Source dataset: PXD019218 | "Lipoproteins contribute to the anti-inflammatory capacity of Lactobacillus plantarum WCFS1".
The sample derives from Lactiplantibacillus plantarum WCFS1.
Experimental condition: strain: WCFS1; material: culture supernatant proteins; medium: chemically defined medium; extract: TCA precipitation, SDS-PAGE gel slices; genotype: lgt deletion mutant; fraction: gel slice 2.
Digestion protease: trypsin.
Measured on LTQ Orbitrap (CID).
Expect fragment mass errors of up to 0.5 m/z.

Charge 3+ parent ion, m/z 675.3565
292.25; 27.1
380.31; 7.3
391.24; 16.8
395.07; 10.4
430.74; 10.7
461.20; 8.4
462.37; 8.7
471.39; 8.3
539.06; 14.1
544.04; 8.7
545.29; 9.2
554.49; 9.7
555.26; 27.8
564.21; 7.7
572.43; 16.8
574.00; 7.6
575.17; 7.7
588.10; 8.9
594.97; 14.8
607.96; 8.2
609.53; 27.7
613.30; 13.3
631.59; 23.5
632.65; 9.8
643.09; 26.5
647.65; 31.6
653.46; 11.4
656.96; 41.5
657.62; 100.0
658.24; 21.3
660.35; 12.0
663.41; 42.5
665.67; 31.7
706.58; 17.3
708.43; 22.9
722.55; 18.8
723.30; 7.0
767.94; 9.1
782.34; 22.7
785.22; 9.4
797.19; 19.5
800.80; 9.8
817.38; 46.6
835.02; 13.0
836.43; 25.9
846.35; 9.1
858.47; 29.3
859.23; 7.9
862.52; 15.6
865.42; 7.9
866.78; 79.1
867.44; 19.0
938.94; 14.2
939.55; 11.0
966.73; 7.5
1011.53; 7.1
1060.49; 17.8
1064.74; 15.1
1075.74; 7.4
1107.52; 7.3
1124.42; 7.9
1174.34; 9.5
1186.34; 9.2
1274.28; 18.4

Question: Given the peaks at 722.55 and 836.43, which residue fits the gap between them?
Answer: That is a gap of 113.88, so it matches asparagine (N) (residue mass 114.04).

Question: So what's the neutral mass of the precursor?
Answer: That works out to 2023.048 Da: (m/z − 1.00728) × 3.

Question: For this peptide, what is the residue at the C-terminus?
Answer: It is lysine (K).

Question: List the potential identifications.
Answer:
1. YQVVKDPSTGLNLFNSNK - 99%

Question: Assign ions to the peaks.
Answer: b2 (292.25); b3 (391.24); y4 (462.37); y10++ (554.49); b11++ (594.97); y5 (609.53); b12-H2O++ (643.09); b13++ (708.43); y6 (722.55); y14++ (767.94); b14++ (782.34); y15++ (817.38); y7 (836.43); y16++ (866.78); b17++ (939.55); b10 (1075.74); y10 (1107.52)

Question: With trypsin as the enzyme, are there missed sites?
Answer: 1 found, after K5.

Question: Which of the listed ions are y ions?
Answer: y4, y5, y6, y7, y10, y14, y15 and y16.

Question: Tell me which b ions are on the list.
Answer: b2, b3, b10, b11, b13, b14 and b17.